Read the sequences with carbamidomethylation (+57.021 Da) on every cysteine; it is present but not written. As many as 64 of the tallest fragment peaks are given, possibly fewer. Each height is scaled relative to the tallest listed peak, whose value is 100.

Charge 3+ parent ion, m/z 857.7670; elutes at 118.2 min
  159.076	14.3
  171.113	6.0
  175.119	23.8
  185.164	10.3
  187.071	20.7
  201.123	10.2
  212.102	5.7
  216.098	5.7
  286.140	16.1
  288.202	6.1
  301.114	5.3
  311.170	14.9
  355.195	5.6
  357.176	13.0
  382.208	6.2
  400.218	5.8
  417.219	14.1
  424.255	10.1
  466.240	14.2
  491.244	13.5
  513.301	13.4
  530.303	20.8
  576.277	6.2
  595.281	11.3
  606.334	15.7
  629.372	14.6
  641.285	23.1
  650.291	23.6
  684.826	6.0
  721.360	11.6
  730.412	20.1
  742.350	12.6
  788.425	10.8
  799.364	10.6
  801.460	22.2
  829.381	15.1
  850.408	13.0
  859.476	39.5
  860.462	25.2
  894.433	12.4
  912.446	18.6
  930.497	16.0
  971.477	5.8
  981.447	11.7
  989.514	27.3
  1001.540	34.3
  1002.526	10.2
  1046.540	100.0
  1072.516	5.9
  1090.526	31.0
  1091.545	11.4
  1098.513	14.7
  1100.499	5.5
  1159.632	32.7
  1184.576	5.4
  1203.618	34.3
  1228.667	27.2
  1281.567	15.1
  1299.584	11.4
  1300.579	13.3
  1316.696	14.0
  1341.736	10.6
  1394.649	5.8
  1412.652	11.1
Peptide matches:
1. VMLHGCTIGENSLIGMGATVLNGAR 99%
Modified residues: only the fixed ones
Molecular formula: C107H183N33O34S3
Theoretical neutral mass: 2570.2767 Da
Precursor error: +0.9 ppm
Matched intensity: 49%
Backbone bonds with an ion: 13 of 24
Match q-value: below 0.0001
Stretches of unproven order: V1-T7, G9-E10, N11-S12, M16-G17, N22-A24
Matched peaks: y1 175.119; y4 417.219; y5 530.303; y6 629.372; y7 730.412; y8 801.460; y10 989.514; y11 1046.540; y12 1159.632; b7 799.364; b8 912.446; b10 1098.513; b12 1299.584; b12^2 650.291; b13 1412.652; y14-18 1341.736; b8-18 894.433; b12-18 1281.567; b12-18^2 641.285; b13-18 1394.649; internal GE-28 159.076; internal IG 171.113; internal GE 187.071; internal SL 201.123; internal GEN 301.114; b12 isotope 1300.579
Likely co-fragmented peptide: TTTAINLAAALVESGQR, charge 2, m/z 858.47; its peaks: y5 576.277; y7 788.425; y9 930.497; y10 1001.540; y12 1228.667

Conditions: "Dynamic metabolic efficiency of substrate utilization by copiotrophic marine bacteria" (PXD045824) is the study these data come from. Organisms in this study: Alteromonas macleodii and Ruegeria pomeroyi DSS-3. Peptides were generated by digestion with trypsin. Spectra were acquired on Orbitrap Fusion.